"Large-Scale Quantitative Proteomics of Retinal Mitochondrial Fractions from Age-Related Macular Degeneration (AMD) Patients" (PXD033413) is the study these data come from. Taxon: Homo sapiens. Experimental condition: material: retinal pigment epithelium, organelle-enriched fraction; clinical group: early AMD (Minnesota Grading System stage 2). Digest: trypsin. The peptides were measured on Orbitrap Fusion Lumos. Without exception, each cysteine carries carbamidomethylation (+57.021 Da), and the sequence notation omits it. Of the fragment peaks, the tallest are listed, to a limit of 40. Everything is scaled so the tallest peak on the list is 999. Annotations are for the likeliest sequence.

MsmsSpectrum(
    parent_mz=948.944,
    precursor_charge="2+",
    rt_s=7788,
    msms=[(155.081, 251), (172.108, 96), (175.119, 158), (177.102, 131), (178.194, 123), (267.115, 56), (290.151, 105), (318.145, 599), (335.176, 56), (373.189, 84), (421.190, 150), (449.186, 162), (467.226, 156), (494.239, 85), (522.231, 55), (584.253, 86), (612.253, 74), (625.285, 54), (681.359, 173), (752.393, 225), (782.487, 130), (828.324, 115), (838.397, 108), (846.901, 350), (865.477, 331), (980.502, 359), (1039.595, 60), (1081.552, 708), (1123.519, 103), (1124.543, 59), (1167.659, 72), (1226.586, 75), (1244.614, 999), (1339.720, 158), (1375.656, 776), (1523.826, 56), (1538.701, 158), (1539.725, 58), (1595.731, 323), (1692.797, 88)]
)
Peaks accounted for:
ion	m/z
y(1)	175.119
y(3)	467.226
y(5)	681.359
y(6)	752.393
y(7)	865.477
y(8)	980.502
y(9)	1081.552
y(10)	1244.614
y(11)	1375.656
y(13)	1595.731
y(14)	1692.797
y(14)++	846.901
b(5)	522.231
a(2)	177.102
a(5)	494.239
PG internal	155.081
PGY internal	318.145
PGYM internal	449.186
Possible peptides: {"GFPGYMYTDLATIYER": "almost certain, 99%"}
Molecular formula: C88H125N19O26S
Calculated monoisotopic mass: 1895.8764 Da
Explained intensity: 74%
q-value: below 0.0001
Neutral mass: 1895.873 Da